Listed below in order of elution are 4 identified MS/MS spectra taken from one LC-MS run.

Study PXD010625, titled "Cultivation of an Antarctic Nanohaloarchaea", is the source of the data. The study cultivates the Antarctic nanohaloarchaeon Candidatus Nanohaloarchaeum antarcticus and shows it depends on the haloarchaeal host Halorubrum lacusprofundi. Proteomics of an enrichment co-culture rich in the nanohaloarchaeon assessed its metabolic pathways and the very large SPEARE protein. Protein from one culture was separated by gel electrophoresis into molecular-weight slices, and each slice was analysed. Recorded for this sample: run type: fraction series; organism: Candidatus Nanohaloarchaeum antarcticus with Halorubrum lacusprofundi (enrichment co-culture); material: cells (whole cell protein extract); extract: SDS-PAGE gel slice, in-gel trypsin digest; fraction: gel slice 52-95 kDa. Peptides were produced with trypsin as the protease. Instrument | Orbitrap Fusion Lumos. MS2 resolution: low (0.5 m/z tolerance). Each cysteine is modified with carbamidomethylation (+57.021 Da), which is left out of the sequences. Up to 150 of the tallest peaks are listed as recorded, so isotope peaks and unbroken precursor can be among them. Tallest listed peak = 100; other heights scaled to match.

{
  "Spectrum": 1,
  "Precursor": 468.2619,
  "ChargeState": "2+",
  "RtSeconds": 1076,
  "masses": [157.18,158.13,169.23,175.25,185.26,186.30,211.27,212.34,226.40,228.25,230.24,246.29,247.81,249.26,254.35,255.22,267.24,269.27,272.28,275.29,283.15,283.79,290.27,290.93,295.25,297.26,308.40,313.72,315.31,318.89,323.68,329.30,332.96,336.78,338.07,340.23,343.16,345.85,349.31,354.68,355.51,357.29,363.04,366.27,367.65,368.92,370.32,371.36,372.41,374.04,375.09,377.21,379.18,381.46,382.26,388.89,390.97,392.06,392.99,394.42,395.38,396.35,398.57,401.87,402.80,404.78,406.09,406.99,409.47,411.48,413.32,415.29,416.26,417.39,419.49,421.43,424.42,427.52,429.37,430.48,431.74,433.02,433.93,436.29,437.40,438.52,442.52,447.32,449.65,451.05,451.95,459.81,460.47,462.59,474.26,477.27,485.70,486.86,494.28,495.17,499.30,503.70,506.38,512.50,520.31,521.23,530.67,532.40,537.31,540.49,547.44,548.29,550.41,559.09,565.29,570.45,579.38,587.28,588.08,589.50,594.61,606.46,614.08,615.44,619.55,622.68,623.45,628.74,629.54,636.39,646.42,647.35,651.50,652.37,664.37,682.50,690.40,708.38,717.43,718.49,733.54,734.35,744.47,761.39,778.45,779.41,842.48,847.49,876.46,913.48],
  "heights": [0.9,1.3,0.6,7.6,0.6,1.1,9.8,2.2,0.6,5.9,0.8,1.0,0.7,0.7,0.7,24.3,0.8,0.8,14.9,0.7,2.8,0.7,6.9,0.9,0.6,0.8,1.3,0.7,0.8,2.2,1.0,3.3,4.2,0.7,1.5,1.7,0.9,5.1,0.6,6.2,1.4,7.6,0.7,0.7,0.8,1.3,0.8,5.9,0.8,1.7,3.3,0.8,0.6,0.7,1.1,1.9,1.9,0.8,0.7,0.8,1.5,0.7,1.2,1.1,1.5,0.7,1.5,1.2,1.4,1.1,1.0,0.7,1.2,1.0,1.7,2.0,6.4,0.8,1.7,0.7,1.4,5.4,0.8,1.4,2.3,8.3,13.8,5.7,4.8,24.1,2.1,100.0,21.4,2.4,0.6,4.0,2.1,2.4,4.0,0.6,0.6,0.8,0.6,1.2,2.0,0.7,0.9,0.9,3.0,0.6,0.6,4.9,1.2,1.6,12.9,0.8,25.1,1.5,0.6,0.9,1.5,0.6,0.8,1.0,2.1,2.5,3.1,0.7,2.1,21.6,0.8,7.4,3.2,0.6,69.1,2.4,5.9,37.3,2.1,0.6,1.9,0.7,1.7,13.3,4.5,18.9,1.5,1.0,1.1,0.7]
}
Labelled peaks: 175.25 y1 +R; 272.28 y2 +P; 371.36 y3 +V; 442.52 y4 +A; 579.38 y5 +H; 290.27 y5^2; 708.38 y6 +E; 228.25 b2 +AR; 357.29 b3 +E; 494.28 b4 +H; 565.29 b5 +A; 664.37 b6 +V; 761.39 b7 +P; 255.22 y2-17; 690.40 y6-18; 211.27 b2-17; 477.27 b4-17; 548.29 b5-17; 647.35 b6-17; 329.30 a3; 636.39 a6; 372.41 y3 M+1; 495.17 b4 M+1
Match: AREHAVPR
Assignment confidence: near certain, 99%
Competing matches: none in contention

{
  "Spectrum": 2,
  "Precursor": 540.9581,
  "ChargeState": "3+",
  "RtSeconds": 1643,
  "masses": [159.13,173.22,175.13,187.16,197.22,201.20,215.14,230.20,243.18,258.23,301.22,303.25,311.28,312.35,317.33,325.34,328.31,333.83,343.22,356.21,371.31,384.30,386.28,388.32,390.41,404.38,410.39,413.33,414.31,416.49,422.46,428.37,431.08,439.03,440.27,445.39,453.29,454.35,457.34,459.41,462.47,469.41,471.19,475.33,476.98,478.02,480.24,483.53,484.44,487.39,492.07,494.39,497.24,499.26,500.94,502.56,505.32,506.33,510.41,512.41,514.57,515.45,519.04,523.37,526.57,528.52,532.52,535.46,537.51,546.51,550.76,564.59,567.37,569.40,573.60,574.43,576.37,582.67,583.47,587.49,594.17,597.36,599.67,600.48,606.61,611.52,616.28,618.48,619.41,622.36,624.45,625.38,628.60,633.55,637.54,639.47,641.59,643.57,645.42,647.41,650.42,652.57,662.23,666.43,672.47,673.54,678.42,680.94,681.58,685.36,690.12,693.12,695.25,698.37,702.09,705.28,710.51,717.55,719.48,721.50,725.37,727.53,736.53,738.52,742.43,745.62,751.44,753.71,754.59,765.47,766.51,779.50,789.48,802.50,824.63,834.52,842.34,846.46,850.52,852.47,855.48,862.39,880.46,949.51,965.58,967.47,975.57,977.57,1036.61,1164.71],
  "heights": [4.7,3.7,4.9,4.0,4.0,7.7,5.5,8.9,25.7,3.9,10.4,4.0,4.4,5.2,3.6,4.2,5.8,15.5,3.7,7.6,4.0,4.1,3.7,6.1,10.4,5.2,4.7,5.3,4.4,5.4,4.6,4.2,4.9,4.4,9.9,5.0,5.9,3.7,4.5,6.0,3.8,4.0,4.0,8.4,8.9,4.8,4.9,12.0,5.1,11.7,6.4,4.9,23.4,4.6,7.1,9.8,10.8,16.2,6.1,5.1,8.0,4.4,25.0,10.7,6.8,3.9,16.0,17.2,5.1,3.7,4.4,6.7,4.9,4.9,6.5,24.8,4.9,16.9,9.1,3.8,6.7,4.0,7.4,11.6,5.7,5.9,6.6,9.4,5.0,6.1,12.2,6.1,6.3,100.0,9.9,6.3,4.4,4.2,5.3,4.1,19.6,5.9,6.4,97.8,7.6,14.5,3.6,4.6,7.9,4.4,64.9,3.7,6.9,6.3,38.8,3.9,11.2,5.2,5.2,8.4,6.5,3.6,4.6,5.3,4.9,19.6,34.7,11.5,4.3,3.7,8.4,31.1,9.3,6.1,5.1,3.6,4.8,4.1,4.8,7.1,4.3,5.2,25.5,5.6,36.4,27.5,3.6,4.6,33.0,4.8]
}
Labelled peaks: 175.13 y1 +R; 303.25 y2 +K; 440.27 y3 +H; 569.40 y4 +E; 666.43 y5 +P; 333.83 y5^2; 779.50 y6 +L; 390.41 y6^2; 965.58 y7 +W; 483.53 y7^2; 1036.61 y8 +A; 519.04 y8^2; 1164.71 y9 +Q; 633.55 y10^2 +T; 690.12 y11^2 +I; 243.18 b3 +GGQ; 356.21 b4 +I; 457.34 b5 +T; 624.45 y10-18^2; 567.37 b6-18; 215.14 a3; 159.13 immonium W
Match: GGQITQAWLPEHKR
Assignment confidence: near certain, 99%
Competing matches: none in contention

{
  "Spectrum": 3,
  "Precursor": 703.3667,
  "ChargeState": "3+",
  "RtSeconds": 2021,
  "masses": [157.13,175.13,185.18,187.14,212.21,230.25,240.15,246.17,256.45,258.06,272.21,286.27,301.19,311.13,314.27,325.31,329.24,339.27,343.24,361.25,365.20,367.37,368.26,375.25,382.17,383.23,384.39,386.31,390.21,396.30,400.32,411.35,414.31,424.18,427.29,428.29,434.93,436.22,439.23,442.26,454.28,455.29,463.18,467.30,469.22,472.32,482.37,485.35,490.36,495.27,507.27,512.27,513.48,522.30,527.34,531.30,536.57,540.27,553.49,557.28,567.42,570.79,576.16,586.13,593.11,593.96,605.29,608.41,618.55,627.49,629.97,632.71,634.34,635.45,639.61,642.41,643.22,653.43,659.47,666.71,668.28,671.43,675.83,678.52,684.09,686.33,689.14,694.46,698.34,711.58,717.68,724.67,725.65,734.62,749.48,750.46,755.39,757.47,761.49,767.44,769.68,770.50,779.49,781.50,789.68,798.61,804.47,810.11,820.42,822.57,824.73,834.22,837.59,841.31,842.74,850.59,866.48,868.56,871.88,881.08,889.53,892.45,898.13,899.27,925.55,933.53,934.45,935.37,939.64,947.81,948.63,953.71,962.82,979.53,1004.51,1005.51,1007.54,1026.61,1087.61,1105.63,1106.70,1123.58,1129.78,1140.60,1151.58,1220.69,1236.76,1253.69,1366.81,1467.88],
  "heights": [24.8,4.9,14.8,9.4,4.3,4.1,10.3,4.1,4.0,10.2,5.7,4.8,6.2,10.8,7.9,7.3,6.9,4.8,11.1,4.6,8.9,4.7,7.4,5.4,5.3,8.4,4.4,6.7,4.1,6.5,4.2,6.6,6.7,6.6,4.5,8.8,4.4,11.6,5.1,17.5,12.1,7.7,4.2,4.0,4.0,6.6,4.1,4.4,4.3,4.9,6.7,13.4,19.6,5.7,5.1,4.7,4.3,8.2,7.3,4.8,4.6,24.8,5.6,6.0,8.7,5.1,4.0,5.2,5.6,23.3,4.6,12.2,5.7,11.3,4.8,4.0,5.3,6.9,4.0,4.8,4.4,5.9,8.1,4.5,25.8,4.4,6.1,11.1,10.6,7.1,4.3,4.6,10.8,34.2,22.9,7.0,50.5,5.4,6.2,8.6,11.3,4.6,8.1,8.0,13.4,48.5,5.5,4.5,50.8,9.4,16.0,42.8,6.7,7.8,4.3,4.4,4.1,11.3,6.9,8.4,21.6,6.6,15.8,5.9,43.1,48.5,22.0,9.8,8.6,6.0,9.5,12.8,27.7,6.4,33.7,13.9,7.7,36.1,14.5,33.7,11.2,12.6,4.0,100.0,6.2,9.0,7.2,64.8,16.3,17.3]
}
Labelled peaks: 175.13 y1 +R; 246.17 y2 +A; 375.25 y3 +E; 512.27 y4 +H; 698.34 y5 +W; 755.39 y6 +G; 868.56 y7 +I; 925.55 y8 +G; 1026.61 y9 +T; 1140.60 y10 +N; 570.79 y10^2; 1253.69 y11 +I; 627.49 y11^2; 1366.81 y12 +L; 684.09 y12^2; 1467.88 y13 +T; 734.62 y13^2; 798.61 y15^2 +GA; 834.22 y16^2 +A; 898.13 y17^2 +Q; 962.82 y18^2 +E; 185.18 b2 +AI; 314.27 b3 +E; 442.26 b4 +Q; 513.48 b5 +A; 1123.58 y10-17; 725.65 y13-18^2; 789.68 y15-18^2; 953.71 y18-18^2; 286.27 a3; 157.13 a2 or y1-18
Match: AIEQAGATLINTGIGWHEAR
Assignment confidence: near certain, 99%
Competing matches: none in contention

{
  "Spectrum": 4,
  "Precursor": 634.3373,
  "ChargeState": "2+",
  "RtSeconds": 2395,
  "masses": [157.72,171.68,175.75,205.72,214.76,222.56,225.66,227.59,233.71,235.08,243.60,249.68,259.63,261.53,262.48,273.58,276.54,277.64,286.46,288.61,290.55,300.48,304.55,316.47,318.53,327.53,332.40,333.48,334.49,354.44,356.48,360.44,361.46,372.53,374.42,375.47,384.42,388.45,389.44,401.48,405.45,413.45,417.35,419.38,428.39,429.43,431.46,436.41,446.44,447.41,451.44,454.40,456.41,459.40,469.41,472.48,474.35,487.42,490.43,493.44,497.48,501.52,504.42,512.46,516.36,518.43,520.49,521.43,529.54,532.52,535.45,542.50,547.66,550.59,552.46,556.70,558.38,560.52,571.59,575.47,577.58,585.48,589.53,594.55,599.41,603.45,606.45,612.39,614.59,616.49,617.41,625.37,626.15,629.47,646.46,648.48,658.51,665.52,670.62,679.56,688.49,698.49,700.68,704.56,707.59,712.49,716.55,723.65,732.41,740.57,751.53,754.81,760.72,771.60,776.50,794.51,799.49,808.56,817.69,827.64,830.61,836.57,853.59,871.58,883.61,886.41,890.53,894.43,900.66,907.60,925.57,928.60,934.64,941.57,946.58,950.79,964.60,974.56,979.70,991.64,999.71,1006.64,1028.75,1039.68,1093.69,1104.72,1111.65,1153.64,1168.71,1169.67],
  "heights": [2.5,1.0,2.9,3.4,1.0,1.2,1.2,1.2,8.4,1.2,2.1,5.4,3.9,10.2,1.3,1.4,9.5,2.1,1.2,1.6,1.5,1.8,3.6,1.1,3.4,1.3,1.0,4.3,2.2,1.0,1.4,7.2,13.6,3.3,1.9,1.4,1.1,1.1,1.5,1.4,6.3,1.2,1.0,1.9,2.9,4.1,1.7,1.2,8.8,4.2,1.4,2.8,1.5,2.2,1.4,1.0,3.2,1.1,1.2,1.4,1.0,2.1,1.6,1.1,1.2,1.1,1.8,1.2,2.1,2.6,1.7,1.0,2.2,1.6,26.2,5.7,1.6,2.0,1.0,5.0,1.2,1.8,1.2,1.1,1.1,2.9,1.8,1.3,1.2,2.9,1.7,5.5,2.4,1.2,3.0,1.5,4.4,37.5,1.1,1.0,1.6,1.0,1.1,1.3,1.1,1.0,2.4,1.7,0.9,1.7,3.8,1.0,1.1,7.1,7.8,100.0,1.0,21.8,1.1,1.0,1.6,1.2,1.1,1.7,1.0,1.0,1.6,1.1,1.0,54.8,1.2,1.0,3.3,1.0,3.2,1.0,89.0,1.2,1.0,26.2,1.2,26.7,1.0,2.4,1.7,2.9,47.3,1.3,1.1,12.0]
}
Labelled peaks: 405.45 y3 +ETR; 552.46 y4 +F; 665.52 y5 +L; 794.51 y6 +E; 907.60 y7 +I; 454.40 y7^2; 964.60 y8 +G; 1111.65 y9 +F; 361.46 b4; 474.35 b5 +I; 603.45 b6 +E; 716.55 b7 +L; 776.50 y6-18; 946.58 y8-18; 446.44 a5; 575.47 a6; 276.54 y2 or a3
Match: GVFGIELFETR
Assignment confidence: near certain, 99%
Competing matches: none in contention